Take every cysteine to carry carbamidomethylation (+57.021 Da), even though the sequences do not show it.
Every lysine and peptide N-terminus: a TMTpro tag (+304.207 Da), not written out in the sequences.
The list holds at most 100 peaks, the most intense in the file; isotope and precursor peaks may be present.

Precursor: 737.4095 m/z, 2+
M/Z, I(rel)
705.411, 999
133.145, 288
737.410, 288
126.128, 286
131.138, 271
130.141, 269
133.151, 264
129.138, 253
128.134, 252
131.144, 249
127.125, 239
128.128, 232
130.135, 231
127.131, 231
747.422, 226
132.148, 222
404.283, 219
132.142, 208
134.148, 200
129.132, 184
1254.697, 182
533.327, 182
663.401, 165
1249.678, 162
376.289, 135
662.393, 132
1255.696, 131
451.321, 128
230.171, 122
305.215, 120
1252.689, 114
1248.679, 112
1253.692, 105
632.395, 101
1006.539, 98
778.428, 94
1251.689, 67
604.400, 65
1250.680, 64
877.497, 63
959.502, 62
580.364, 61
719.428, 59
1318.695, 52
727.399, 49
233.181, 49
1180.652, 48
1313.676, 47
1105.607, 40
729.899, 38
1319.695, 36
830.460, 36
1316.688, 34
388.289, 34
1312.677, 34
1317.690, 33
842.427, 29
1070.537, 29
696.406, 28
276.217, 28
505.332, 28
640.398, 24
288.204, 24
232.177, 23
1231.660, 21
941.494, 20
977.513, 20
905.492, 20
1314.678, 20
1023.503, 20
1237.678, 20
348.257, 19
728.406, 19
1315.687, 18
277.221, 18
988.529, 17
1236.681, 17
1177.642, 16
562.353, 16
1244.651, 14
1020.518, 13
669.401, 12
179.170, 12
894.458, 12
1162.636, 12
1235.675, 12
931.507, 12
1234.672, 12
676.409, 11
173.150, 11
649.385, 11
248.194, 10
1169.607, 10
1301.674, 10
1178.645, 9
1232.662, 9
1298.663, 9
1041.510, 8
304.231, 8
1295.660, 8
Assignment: VEVDM[+15.9949]EK
Confidence: 99%
Modifications: oxidation on M5 | Theoretical neutral mass: 1472.8042 Da | Neutral mass: 1472.804 Da
Matched peaks: 126.128 [tag reporter] | 127.125 [tag reporter] | 127.131 [tag reporter] | 128.128 [tag reporter] | 128.134 [tag reporter] | 129.132 [tag reporter] | 129.138 [tag reporter] | 130.135 [tag reporter] | 130.141 [tag reporter] | 131.138 [tag reporter] | 131.144 [tag reporter] | 132.142 [tag reporter] | 132.148 [tag reporter] | 133.145 [tag reporter] | 133.151 [tag reporter] | 134.148 [tag reporter] | 305.215 [tag ion] | 376.289 [a1] | 404.283 [b1] | 451.321 [y1] | 505.332 [a2] | 533.327 [b2] | 562.353 [y2-18] | 580.364 [y2] | 604.400 [a3] | 632.395 [b3] | 663.401 [y3-64] | 705.411 [precursor-64^2+] | 719.428 [a4] | 727.399 [y3] | 728.406 [y3 isotope] | 737.410 [precursor^2+] | 747.422 [b4] | 778.428 [y4-64] | 830.460 [b5-64] | 842.427 [y4] | 877.497 [y5-64] | 894.458 [b5] | 941.494 [y5] | 959.502 [b6-64] | 1006.539 [y6-64] | 1023.503 [b6] | 1070.537 [y6]

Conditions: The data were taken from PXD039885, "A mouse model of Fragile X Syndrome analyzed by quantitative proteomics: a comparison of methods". Sample organism: Mus musculus. Experimental condition: material: cerebellum; tmt mix: wild type and Fmr1 knockout. Cleaved with trypsin. MS instrument: Orbitrap Eclipse | fragmentation: HCD.